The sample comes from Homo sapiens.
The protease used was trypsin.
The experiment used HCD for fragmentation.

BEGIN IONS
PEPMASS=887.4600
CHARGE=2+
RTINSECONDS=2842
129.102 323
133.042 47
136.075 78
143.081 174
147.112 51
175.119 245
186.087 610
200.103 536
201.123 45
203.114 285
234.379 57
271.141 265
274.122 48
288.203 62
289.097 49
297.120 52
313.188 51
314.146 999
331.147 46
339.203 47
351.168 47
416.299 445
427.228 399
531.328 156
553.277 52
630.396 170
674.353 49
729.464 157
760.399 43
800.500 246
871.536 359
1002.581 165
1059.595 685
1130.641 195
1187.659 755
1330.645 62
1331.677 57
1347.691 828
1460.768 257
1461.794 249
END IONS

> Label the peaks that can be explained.
175.12	y(1) +R
288.20	y(2) +I
416.30	y(3) +K
531.33	y(4) +D
630.40	y(5) +V
729.46	y(6) +V
800.50	y(7) +A
871.54	y(8) +A
1002.58	y(9) +M
1059.60	y(10) +G
1130.64	y(11) +A
1187.66	y(12) +G
1347.69	y(13) +C[+57.0215]
674.35	y(13)++
1460.77	y(14) +L
186.09	b(2) +[+43.0058]-AA
314.15	b(3) +Q
427.23	b(4) +L
1330.65	y(13)-NH3
297.12	b(3)-NH3
143.08	internal-AA
200.10	internal-AQ
274.12	internal-LC[+57.0215]
289.10	internal-C[+57.0215]GA
313.19	internal-AQL
331.15	internal-LC[+57.0215]G
133.04	imm. C(cam)

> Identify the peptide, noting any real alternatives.
  [+43.0058]-AAQLC[+57.0215]GAGMAAVVDKIR [secure]

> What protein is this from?
Hexokinase-1 (HK1, P19367), residues 830 to 846.